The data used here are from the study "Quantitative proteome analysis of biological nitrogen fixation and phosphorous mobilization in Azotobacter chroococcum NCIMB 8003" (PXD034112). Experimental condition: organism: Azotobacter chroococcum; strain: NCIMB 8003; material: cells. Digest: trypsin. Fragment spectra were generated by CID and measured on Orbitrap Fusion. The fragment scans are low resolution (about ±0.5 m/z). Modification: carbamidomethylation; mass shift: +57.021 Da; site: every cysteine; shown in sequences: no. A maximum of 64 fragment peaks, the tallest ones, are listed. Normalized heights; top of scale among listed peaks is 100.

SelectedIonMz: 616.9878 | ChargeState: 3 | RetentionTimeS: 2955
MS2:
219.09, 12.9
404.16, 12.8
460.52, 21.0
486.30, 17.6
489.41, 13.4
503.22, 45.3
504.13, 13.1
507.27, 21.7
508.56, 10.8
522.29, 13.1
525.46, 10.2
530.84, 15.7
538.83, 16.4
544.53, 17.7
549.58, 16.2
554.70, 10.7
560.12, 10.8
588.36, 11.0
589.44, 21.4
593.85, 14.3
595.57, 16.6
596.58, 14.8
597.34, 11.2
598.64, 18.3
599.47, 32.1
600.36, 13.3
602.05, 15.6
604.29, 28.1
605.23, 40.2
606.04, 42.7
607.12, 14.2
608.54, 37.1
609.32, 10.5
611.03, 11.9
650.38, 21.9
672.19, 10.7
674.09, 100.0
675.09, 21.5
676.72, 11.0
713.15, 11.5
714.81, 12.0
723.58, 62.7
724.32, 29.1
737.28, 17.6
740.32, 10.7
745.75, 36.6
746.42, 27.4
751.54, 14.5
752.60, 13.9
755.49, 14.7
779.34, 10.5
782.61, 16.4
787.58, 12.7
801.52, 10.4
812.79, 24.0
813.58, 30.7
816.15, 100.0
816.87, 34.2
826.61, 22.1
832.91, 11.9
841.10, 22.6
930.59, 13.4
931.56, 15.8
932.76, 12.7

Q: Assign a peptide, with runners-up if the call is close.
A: AFGQVIKEGPAEDFANR
Confidence in the match: good, 90%
Other possibilities: AFGQVLKEGPAEDFANR (speculative, 10%)

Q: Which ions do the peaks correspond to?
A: 219.09 b2 | 404.16 b4 | 460.52 y8++ | 503.22 b5 | 504.13 b5 13C | 507.27 y4 | 604.29 y5-H2O | 605.23 b12-H2O++ or y5-NH3 | 672.19 b13++ | 674.09 y12++ | 723.58 y13++ | 745.75 b14++ | 787.58 y14++ | 816.15 y15++ | 930.59 b9

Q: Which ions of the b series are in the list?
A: b2, b4, b5, b9, b13 and b14.